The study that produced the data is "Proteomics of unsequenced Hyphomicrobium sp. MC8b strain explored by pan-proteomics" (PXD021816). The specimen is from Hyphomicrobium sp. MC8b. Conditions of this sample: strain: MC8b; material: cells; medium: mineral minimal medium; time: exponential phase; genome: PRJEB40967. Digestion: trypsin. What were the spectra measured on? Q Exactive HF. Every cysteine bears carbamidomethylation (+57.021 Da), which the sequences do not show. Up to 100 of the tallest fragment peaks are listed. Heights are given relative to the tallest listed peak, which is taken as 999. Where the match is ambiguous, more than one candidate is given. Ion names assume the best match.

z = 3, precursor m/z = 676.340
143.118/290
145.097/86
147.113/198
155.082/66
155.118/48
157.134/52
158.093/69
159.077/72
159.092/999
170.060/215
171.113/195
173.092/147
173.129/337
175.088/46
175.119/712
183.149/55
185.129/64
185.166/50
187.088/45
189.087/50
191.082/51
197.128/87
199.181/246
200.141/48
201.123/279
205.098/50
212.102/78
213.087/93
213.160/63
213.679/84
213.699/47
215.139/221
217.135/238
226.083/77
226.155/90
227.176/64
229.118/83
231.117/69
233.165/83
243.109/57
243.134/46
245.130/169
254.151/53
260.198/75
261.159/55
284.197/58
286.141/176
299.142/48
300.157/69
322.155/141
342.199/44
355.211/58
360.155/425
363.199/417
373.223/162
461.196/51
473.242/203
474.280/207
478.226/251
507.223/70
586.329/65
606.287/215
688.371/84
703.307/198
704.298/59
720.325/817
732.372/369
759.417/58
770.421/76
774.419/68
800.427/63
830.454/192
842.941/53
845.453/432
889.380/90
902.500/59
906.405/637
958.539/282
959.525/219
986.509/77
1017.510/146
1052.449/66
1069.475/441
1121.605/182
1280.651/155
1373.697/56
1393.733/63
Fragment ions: 158.093 -> y1-NH3, 159.092 -> immonium W, 175.119 -> y1, 189.087 -> internal ST, 199.181 -> internal LL-CO, 201.123 -> internal DL-CO, 217.135 -> internal PF-CO, 226.155 -> b2, 227.176 -> internal LL, 229.118 -> internal DL, 243.109 -> internal NQ, 245.130 -> internal PF, 355.211 -> b3-H2O, 360.155 -> internal PFD, 363.199 -> y3, 373.223 -> b3, 461.196 -> y4-NH3, 473.242 -> internal PFDL, 478.226 -> y4, 507.223 -> internal FPFD, 606.287 -> y5, 703.307 -> y6-NH3, 720.325 -> y6, 732.372 -> b6, 845.453 -> b7, 889.380 -> y7-NH3, 906.405 -> y7, 958.539 -> b8, 1052.449 -> y8-NH3, 1069.475 -> y8, 1121.605 -> b9
Peptide: KPFPFDLLYWNQDSTR [very strong]
PTMs: none | Monoisotopic mass: 2025.9949 Da | Explained intensity: 61% | Cleavages seen: 11 of 15 | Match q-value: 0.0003 | Protein: Poly(R)-hydroxyalkanoic acid synthase (HYPDE_29853, N0BBY6) | Precursor neutral mass: 2025.998 Da | Order taken from the database: K1-P2, P4-D6, S14-T15